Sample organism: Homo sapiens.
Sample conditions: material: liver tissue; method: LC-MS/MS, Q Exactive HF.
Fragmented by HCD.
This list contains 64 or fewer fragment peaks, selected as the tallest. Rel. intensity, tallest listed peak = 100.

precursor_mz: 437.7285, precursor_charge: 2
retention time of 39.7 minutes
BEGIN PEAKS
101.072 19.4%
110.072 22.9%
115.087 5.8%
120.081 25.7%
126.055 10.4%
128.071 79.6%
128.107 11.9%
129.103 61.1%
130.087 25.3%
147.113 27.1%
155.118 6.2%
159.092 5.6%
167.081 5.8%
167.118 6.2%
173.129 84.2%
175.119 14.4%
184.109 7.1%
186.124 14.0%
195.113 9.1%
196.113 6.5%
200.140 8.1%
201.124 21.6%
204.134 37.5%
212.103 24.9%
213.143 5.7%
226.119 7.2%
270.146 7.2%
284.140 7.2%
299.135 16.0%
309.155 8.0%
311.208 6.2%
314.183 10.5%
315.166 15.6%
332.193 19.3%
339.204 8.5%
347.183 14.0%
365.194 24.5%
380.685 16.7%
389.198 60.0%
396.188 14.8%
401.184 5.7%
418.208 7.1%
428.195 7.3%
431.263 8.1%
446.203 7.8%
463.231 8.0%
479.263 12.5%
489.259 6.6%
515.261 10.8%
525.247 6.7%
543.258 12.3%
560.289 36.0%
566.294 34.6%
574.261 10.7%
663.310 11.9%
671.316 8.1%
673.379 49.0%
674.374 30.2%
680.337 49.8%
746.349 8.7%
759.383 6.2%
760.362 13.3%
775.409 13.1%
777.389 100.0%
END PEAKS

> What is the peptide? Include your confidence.
PPNSFQGK
Est. probability: 0.90

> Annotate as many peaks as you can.
777.389 y7, 129.103 y1-H2O, 389.198 y7++, 680.337 y6, 204.134 y2, 566.294 y5, 147.113 y1, 120.081 Imm-F, 130.087 y1-NH3, 212.103 internal PN, 101.072 Imm-Q, 332.193 y3, 380.685 y7-NH3++, 299.135 internal PNS, 315.166 y3-NH3, 396.188 b4, 186.124 y2-H2O, 760.362 y7-NH3, 479.263 y4, 543.258 b5, 663.310 y6-NH3, 515.261 a5, 574.261 internal PNSFQ, 314.183 y3-H2O, 195.113 b2, 671.316 b6, 309.155 b3, 446.203 internal PNSF, 184.109 internal PN-CO, 525.247 b5-H2O, 759.383 y7-H2O, 167.118 a2